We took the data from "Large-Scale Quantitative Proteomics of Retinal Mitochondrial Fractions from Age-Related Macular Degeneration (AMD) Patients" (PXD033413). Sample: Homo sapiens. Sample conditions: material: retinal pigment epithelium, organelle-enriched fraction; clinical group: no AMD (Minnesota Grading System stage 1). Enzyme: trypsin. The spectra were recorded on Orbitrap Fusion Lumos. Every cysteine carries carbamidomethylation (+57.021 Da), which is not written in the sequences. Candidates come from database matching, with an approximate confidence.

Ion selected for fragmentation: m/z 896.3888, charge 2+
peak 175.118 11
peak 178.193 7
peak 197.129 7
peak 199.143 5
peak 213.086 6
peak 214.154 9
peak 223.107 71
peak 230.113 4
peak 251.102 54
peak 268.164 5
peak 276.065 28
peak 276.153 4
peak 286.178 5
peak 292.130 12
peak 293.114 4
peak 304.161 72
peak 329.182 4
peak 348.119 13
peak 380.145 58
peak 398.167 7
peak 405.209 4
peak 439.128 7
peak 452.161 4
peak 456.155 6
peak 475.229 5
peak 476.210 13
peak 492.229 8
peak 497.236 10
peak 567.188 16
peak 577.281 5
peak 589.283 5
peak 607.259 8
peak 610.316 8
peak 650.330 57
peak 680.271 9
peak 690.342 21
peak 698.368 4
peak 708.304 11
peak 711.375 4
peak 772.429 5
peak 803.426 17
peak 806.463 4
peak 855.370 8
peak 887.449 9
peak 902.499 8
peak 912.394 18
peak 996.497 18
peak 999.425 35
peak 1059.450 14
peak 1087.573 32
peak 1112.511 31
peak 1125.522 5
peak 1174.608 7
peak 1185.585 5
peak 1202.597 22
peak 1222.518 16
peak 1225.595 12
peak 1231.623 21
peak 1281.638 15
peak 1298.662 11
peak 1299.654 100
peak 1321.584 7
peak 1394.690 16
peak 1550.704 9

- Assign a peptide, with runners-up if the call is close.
  DCYQIISGFTDSEEK
Posterior probability: 99%
Runners-up: none in contention

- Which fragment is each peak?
  276.065: b2, 276.153: y2, 439.128: b3, 492.229: y4, 567.188: b4, 607.259: y5, 680.271: b5, 708.304: y6, 855.370: y7, 912.394: y8, 999.425: y9, 1112.511: y10, 1225.595: y11
Further peaks fit a co-eluting peptide: VVSIYGSSIDVELQQR [z=2] - 175.118: y1, 199.143: b2, 286.178: b3, 772.429: y6, 1087.573: y9, 1174.608: y10, 1231.623: y11, 1394.690: y12